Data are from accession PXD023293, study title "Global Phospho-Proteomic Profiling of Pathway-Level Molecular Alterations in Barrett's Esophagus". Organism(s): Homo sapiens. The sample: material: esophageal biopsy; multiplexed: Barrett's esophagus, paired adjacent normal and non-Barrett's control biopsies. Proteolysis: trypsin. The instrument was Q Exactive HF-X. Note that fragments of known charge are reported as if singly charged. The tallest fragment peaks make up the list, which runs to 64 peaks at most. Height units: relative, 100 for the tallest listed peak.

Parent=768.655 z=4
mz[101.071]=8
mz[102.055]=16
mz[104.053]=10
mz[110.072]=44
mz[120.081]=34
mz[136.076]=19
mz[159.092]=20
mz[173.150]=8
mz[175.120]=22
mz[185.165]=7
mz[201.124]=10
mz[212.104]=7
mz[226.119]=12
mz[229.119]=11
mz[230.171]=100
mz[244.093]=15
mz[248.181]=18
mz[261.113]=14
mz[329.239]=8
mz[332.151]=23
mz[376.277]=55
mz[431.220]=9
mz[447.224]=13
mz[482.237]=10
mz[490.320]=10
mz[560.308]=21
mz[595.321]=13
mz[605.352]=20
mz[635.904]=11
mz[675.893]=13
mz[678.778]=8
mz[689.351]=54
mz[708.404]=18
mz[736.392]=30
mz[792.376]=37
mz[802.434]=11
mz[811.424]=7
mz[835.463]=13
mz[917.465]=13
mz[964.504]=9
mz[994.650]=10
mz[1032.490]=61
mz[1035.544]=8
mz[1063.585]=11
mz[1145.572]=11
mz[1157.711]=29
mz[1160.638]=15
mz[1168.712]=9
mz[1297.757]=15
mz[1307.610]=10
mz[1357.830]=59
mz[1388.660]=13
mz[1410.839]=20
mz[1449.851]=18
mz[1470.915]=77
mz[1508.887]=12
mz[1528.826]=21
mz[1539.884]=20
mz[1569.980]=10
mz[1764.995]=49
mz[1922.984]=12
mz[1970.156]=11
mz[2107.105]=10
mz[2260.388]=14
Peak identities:
* 230.17 = intact tag
* 376.28 = y1
* 1765.00 = y11
* 792.38 = b5
* 120.08 = immonium F
* 1539.88 = y9
* 159.09 = immonium W
* 1410.84 = y8
* 102.06 = immonium E
* 1297.76 = y7
* 1307.61 = b9
* 1168.71 = y6
* 101.07 = immonium Q
Candidates, best first:
- (+229.16)-WSSSDWTLDPQELESK(+229.16)FNSK(+229.16) 90%
Modified residues: a TMT 6/10/11-plex tag on the N-terminus, a TMT 6/10/11-plex tag on K16 and a TMT 6/10/11-plex tag on K20
Formula: C130[13C]12H214N29[15N]3O43
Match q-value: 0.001
Source protein: Kynurenine--oxoglutarate transaminase 3 (KYAT3, Q6YP21)
Protein positions: 188-207
Neutral mass: 3070.591 Da
Order not fixed by the main ion series: W1-D5, W6-D9, P10-Q11, S15-S19
Apparently also in the isolation window: (+229.16)-VFEMVEALQEHPRDPNQILIGYSR, charge 4, m/z 768.40; its peaks: y1 175.12, y4 482.24, y5 595.32, b3 605.35, y6 708.40, b4 736.39, b5 835.46, b6 964.50, b7 1035.54, y10 1160.64, y13 1528.83, y16 1922.98, y18 2107.11